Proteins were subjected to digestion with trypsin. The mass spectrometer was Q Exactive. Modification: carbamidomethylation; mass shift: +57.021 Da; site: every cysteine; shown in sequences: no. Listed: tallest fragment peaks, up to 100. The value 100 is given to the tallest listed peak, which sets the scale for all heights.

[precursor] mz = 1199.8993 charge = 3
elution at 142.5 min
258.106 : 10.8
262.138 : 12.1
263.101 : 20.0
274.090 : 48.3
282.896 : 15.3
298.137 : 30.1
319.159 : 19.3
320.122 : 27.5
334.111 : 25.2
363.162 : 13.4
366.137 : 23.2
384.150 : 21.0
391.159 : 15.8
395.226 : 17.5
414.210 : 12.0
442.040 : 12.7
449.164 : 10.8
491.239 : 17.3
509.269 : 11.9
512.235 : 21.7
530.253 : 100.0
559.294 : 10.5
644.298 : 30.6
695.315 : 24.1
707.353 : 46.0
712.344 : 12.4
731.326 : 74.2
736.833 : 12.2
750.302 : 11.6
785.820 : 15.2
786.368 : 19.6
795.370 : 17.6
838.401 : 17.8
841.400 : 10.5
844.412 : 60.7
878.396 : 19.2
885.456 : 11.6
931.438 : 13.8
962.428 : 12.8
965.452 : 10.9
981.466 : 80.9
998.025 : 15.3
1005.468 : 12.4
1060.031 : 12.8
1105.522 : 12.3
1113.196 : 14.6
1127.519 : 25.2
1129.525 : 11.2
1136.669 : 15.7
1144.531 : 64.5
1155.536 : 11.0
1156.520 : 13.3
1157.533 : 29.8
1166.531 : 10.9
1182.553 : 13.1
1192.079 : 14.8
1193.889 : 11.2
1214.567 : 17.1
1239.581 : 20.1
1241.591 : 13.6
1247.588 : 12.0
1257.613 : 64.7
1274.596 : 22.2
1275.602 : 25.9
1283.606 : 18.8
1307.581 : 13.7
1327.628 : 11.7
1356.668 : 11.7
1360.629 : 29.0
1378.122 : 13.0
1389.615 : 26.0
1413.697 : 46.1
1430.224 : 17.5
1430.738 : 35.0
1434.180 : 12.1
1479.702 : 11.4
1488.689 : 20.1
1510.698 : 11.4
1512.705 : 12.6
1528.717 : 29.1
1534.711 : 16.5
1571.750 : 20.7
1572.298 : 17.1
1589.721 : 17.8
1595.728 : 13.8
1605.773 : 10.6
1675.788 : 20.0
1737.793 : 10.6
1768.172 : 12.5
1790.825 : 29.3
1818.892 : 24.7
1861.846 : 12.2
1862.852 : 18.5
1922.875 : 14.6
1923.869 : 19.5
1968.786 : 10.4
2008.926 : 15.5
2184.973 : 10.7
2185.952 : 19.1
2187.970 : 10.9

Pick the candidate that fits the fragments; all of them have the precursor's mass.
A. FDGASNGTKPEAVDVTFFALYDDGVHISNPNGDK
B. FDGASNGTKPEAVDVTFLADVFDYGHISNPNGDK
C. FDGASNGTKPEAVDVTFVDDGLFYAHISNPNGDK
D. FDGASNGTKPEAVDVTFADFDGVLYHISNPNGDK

The answer is D, FDGASNGTKPEAVDVTFADFDGVLYHISNPNGDK.

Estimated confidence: almost certain
Peak assignments: y2 at 262.138, y3 at 319.159, y5 at 530.253, y6 at 644.298, y7 at 731.326, y8 at 844.412, y9 at 981.466, y9^2 at 491.239, y10 at 1144.531, y11 at 1257.613, y12 at 1356.668, y13 at 1413.697, y13^2 at 707.353, y14 at 1528.717, y15 at 1675.788, y15^2 at 838.401, y16 at 1790.825, y17 at 1861.846, y17^2 at 931.438, y18 at 2008.926, y23^2 at 1247.588, y25^2 at 1360.629, b2 at 263.101, b3 at 320.122, b4 at 391.159, b8 at 750.302, b9 at 878.396, b13 at 1274.596, b14 at 1389.615, b14^2 at 695.315, b15 at 1488.689, b16 at 1589.721, b16^2 at 795.370, b19 at 1922.875, b21 at 2184.973, b27^2 at 1434.180, b29^2 at 1534.711, y5-H2O at 512.235, y10-NH3 at 1127.519, y14-H2O at 1510.698, y30-NH3^2 at 1595.728, b16-H2O^2 at 786.368, a4 at 363.162, precursor-H2O^3 at 1193.889, int(PEA) at 298.137, int(PNGD) at 384.150, int(LYH) at 414.210, int(ADFD) at 449.164, b13 13C at 1275.602, y17 13C at 1862.852, b19 13C at 1923.869